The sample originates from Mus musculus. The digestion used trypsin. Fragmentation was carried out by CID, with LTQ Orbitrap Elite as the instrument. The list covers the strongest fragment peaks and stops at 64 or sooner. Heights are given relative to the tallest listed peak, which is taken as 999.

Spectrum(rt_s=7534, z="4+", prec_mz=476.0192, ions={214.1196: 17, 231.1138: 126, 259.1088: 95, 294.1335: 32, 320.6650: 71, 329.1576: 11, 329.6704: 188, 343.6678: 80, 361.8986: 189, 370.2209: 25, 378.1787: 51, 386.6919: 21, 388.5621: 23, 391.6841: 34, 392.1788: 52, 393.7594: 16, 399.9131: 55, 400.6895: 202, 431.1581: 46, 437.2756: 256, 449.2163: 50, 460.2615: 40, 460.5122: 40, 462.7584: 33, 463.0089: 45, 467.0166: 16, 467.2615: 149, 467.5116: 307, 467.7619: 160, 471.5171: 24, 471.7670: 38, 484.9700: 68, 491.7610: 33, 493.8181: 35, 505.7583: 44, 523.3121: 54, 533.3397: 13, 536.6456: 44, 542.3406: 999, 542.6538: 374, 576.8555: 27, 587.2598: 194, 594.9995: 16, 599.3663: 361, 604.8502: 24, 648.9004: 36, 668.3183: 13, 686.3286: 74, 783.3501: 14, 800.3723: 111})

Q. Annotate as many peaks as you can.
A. 393.7594 = y7²⁺ | 437.2756 = y8²⁺ | 493.8181 = y9²⁺ | 542.3406 = y10²⁺ | 361.8986 = y10³⁺ | 599.3663 = y11²⁺ | 399.9131 = y11³⁺ | 648.9004 = y12²⁺ | 484.9700 = y13³⁺ | 523.3121 = y14³⁺ | 533.3397 = y10-H2O²⁺ | 259.1088 = b2-H2O | 431.1581 = b4-H2O | 587.2598 = b5-H2O | 294.1335 = b5-H2O²⁺ | 686.3286 = b6-H2O | 343.6678 = b6-H2O²⁺ | 800.3723 = b7-H2O | 400.6895 = b7-H2O²⁺ | 449.2163 = b8-H2O²⁺ | 505.7583 = b9-H2O²⁺ | 471.5171 = prec-H2O⁴⁺ | 471.7670 = prec-NH3⁴⁺ | 214.1196 = VN internal | 329.1576 = GDR internal | 370.2209 = RVN internal

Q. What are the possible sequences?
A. EFGDRVNPLSVLEAVKK (99%)

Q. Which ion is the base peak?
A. That's y10²⁺ at m/z 542.3406, in other words the last 10 residues (PLSVLEAVKK), charge 2+.

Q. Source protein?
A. Peroxiredoxin-like 2A (Prxl2a, Q9CYH2), residues 191 to 207.

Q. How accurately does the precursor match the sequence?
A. m/z (calc) = 476.0177; error = +3.1 ppm.